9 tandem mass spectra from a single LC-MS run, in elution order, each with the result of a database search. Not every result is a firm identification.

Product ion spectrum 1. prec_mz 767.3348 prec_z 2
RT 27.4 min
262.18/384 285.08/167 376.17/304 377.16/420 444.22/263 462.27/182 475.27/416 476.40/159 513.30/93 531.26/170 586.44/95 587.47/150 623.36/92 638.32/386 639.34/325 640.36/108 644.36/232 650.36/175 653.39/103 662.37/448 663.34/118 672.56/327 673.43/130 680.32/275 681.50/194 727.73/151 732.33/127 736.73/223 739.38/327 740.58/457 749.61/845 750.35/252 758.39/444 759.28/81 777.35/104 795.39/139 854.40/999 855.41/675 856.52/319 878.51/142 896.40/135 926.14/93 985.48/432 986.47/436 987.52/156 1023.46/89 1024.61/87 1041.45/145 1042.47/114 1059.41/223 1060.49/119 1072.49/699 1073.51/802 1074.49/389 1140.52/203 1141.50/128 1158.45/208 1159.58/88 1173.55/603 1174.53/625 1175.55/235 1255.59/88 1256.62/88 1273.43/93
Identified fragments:
  262.18 y2
  376.17 y3
  444.22 b5-18
  462.27 b5
  475.27 y4
  476.40 y4 isotope
  531.26 b6-18
  587.47 y10^2
  638.32 y5
  680.32 b7
  739.38 y6
  758.39 precursor-18^2
  777.35 b8-18
  795.39 b8
  854.40 y7
  855.41 y7 isotope
  896.40 b9
  985.48 y8
  1041.45 b10-18
  1042.47 b10-18 isotope
  1059.41 b10
  1060.49 b10 isotope
  1072.49 y9
  1140.52 b11-18
  1141.50 b11-18 isotope
  1158.45 b11
  1159.58 b11 isotope
  1173.55 y10
  1255.59 b12-17
Assignment: ATGMTSMDTYVNSR
Probability correct: 99%
Calculated monoisotopic mass: 1532.6599 Da; Precursor mass error: -3.2 ppm; Cleavages seen: 9 of 13; Organism: Trypanosoma brucei; Residues whose order the peaks leave open: A1-M4, S13-R14

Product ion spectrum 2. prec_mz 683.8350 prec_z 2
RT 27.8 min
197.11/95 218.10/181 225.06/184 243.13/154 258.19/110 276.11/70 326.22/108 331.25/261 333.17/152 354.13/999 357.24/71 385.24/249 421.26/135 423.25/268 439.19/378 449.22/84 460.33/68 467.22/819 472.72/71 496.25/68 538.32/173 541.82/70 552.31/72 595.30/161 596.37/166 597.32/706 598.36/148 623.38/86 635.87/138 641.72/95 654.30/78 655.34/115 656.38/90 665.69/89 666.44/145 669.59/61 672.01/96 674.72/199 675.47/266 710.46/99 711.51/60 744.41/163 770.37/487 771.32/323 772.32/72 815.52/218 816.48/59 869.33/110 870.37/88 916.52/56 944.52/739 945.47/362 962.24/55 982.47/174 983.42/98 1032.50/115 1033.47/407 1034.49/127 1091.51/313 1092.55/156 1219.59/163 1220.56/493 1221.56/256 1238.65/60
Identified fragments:
  258.19 y2-18
  276.11 y2
  357.24 a3
  385.24 b3
  423.25 y3
  472.72 b8^2
  552.31 y4
  597.32 b5
  598.36 b5 isotope
  623.38 y5
  674.72 precursor-18^2
  744.41 b6
  770.37 y6
  815.52 b7
  816.48 b7 isotope
  916.52 a8
  944.52 b8
  945.47 b8 isotope
  982.47 y8
  983.42 y8 isotope
  1091.51 b9
  1092.55 b9 isotope
  1220.56 b10
  1221.56 b10 isotope
Assignment: RVEPDFAEFEK
Probability correct: 99%
Calculated monoisotopic mass: 1365.6565 Da; Precursor mass error: -0.8 ppm; Cleavages seen: 7 of 10; Organism: Trypanosoma brucei; Residues whose order the peaks leave open: R1-E3, P4-D5

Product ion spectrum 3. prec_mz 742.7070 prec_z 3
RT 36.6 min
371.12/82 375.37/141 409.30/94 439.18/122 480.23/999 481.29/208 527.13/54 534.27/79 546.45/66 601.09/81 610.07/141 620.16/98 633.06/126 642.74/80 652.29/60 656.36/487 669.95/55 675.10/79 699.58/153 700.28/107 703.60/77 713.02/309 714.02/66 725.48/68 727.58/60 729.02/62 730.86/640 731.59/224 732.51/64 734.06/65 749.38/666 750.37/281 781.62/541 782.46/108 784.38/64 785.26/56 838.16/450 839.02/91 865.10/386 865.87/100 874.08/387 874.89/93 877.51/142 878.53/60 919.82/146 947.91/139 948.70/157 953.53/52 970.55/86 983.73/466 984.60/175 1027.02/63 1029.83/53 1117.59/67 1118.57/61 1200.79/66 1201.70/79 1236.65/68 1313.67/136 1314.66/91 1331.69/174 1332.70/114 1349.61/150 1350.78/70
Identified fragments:
  371.12 b4-18
  375.37 y7^2
  409.30 y3
  439.18 y8^2
  480.23 y4
  481.29 y4 isotope
  534.27 b5-18
  546.45 y10^2
  610.07 b11-18^2
  620.16 y11^2
  652.29 y6
  656.36 y18^3
  713.02 y13^2
  730.86 b13-18^2 or b13-17^2
  749.38 y7
  750.37 y7 isotope
  781.62 y14^2
  784.38 b7-18
  838.16 y15^2
  865.10 b16-18^2
  874.08 b16^2
  877.51 y8
  878.53 y8 isotope
  919.82 y16^2
  947.91 y17^2
  970.55 b9-18
  983.73 y18^2
  1117.59 b10-18
  1236.65 b11
  1331.69 b12-18
  1332.70 b12-18 isotope
  1349.61 b12
  1350.78 b12 isotope
Assignment: EMAGYLHSVFTIKPGDAPHR
Probability correct: 99%
Calculated monoisotopic mass: 2225.1052 Da; Precursor mass error: -2.7 ppm; Cleavages seen: 14 of 19; Organism: Trypanosoma brucei; Residues whose order the peaks leave open: E1-M2, S8-V9, G15-D16, P18-R20

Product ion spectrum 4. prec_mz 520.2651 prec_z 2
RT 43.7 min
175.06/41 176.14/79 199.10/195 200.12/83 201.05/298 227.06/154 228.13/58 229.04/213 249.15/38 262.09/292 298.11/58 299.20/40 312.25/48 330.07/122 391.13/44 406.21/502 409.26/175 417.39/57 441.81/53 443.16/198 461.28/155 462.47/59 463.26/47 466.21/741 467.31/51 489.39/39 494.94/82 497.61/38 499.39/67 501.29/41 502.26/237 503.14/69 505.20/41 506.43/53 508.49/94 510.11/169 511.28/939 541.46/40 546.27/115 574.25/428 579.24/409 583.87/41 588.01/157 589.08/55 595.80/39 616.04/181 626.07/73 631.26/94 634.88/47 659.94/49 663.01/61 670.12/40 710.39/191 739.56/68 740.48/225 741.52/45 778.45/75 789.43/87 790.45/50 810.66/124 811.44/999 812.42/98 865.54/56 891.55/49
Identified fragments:
  175.06 y1
  201.05 a2
  229.04 b2
  262.09 y2
  312.25 b3-18
  330.07 b3
  391.13 y3-18
  406.21 y7^2
  409.26 y3
  443.16 b4-18
  461.28 b4
  462.47 b4 isotope
  466.21 y4
  467.31 y4 isotope
  511.28 precursor-18^2
  546.27 a5
  574.25 b5
  579.24 y5
  631.26 b6
  710.39 y6
  778.45 b7
  811.44 y7
  812.42 y7 isotope
Assignment: DITMIGFSR
Probability correct: 99%
Calculated monoisotopic mass: 1038.5168 Da; Precursor mass error: -1.1 ppm; Cleavages seen: 7 of 8; Organism: Trypanosoma brucei; Residues whose order the peaks leave open: D1-I2

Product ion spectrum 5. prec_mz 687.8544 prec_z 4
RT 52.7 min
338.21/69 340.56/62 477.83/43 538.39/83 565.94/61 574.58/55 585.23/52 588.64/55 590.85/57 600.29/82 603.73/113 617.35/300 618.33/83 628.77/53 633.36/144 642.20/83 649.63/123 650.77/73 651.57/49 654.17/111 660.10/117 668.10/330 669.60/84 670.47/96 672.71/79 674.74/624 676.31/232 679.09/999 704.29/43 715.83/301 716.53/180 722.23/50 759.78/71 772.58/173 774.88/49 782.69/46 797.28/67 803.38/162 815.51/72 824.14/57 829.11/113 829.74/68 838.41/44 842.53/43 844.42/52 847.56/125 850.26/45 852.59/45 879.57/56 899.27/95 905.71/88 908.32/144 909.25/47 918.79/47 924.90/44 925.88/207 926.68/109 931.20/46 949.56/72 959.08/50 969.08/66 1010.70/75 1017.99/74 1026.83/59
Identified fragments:
  660.10 b12^2
  679.09 b5
  715.83 y12^2
  772.58 y13^2
  829.11 y14^2
  879.57 y15^2
  908.32 y16^2
Assignment: WHLNQPGTGTLLPWHSYNTADLVK
Probability correct: 90%
Calculated monoisotopic mass: 2747.3820 Da; Precursor mass error: +2.4 ppm; Cleavages seen: 6 of 23; Organism: Trypanosoma brucei; Residues whose order the peaks leave open: W1-Q5, P6-T8, P13-K24

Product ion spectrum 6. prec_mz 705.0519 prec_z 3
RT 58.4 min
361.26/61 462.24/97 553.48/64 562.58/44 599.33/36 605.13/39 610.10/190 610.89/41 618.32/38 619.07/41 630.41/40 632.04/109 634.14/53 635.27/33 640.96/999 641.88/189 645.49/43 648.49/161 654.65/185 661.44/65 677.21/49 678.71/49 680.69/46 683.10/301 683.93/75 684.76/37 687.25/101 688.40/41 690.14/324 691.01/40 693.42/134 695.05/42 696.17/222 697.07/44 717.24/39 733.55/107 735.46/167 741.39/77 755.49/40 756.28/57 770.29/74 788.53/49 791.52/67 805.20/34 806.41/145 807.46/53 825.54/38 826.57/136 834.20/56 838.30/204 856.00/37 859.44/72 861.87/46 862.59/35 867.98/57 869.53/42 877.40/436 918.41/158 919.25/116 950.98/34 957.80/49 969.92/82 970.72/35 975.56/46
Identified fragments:
  361.26 y2
  462.24 y3
  599.33 b5
  610.10 b12-18^2
  648.49 y5
  654.65 b13^2
  690.14 b14^2
  696.17 b6
  697.07 b6 isotope
  733.55 b15^2
  735.46 y6
  806.41 y7
  826.57 b17^2
  859.44 y8-18
  877.40 y8
  969.92 b19^2
Assignment: LTDRLPAGIVSLAASDATWR
Probability correct: 99%
Calculated monoisotopic mass: 2112.1328 Da; Precursor mass error: +0.5 ppm; Cleavages seen: 9 of 19; Organism: Trypanosoma brucei; Residues whose order the peaks leave open: L1-L5, A7-L12, D16-A17

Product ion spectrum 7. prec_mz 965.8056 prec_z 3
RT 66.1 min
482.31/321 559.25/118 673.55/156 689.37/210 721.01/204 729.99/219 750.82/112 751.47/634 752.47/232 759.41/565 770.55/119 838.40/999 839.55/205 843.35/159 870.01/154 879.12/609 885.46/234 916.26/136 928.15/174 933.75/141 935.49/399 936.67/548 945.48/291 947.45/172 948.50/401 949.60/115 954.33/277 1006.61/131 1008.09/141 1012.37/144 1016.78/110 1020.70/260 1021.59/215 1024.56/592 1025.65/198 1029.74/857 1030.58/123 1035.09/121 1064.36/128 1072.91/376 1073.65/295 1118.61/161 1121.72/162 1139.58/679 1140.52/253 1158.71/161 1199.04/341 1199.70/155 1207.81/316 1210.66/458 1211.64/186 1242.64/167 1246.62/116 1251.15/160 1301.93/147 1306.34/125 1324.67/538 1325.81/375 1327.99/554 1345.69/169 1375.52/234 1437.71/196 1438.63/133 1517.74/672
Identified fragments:
  482.31 y4
  673.55 b13^2
  689.37 b7
  721.01 b14-18^2
  729.99 b14^2
  751.47 y7
  752.47 y7 isotope
  838.40 y8
  839.55 y8 isotope
  843.35 b16^2
  870.01 b17-18^2
  879.12 b17^2
  936.67 b18^2
  1020.70 b20-18^2
  1024.56 y10
  1025.65 y10 isotope
  1029.74 b20^2
  1072.91 b21^2
  1118.61 b11
  1121.72 b22^2
  1139.58 y11
  1140.52 y11 isotope
  1207.81 b24^2
  1210.66 y12
  1211.64 y12 isotope
  1246.62 b12
  1251.15 b25^2
  1301.93 b26^2
  1324.67 y13
  1325.81 y13 isotope
  1345.69 b13
  1375.52 b27^2
  1437.71 y14
  1438.63 y14 isotope
Assignment: SETKGDAMNALQVLLNADGESPTASTFK
Probability correct: 99%
Calculated monoisotopic mass: 2894.3968 Da; Precursor mass error: -0.6 ppm; Cleavages seen: 16 of 27; Organism: Trypanosoma brucei; Residues whose order the peaks leave open: S1-A7, M8-L11, G19-E20, T23-A24

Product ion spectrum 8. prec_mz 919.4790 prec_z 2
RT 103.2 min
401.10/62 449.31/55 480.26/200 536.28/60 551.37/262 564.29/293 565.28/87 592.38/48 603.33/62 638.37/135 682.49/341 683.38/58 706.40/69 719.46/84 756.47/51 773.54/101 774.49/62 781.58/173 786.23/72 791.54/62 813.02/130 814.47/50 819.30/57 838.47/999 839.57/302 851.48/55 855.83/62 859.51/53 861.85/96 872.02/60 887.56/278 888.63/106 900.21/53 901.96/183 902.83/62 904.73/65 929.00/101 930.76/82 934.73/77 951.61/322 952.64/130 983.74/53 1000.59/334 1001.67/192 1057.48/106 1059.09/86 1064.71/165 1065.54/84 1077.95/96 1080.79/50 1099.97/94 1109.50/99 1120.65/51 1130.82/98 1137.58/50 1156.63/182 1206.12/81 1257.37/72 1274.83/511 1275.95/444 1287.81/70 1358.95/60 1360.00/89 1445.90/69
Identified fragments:
  401.10 b4
  480.26 y4
  536.28 a5
  551.37 y5
  564.29 b5
  565.28 b5 isotope
  682.49 y6
  683.38 y6 isotope
  719.46 y13^2
  756.47 b7-18
  781.58 y7
  838.47 y8
  839.57 y8 isotope
  859.51 a8
  887.56 b8
  888.63 b8 isotope
  951.61 y9
  952.64 y9 isotope
  1000.59 b9
  1001.67 b9 isotope
  1064.71 y10
  1065.54 y10 isotope
  1156.63 b11
  1274.83 y12
  1275.95 y12 isotope
  1287.81 b12
  1445.90 b14
Assignment: DLGDYPLLLGVMASFAR
Probability correct: 99%
Calculated monoisotopic mass: 1836.9444 Da; Precursor mass error: -0.5 ppm; Cleavages seen: 10 of 16; Organism: Trypanosoma brucei; Residues whose order the peaks leave open: D1-D4, P6-L7, F15-R17

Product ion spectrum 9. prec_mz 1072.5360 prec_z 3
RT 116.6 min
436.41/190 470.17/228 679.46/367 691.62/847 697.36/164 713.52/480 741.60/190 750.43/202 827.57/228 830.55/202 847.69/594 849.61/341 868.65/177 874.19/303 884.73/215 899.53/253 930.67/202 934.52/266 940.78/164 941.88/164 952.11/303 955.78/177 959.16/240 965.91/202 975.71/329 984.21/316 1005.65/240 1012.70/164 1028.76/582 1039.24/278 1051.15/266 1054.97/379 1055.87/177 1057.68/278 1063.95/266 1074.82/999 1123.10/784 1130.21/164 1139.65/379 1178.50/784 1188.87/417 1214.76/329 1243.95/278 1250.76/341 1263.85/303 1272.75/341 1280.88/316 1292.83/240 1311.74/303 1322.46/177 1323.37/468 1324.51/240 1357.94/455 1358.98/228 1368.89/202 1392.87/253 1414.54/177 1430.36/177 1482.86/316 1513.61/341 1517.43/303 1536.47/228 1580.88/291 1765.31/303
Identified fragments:
  436.41 b4-18
  691.62 y6
  741.60 b15^2
  830.55 y8-17
  847.69 y8
  868.65 b8
  934.52 y9
  984.21 b19^2
  1005.65 y10
  1012.70 a10
  1039.24 y20^2
  1130.21 y22-18^2
  1311.74 b13
Assignment: ILVQVGEEATVGDAVC(+57.02)LIVDEASGVNSDEVK
Probability correct: 60%
Other candidates: something else (confidence 40%)

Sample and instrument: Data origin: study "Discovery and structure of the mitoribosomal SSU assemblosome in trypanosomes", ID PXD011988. Organism: Trypanosoma brucei brucei TREU927. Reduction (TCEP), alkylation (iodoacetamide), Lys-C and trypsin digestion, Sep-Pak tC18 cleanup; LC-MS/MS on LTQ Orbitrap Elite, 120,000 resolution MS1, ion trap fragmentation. Recorded for this sample: strain: TREU927; material: affinity-purified mitoribosomal small subunit assembly intermediate. The proteins were cleaved with trypsin. Acquired on LTQ Orbitrap Elite. Fragment masses are of low resolution, good to about 0.5 m/z.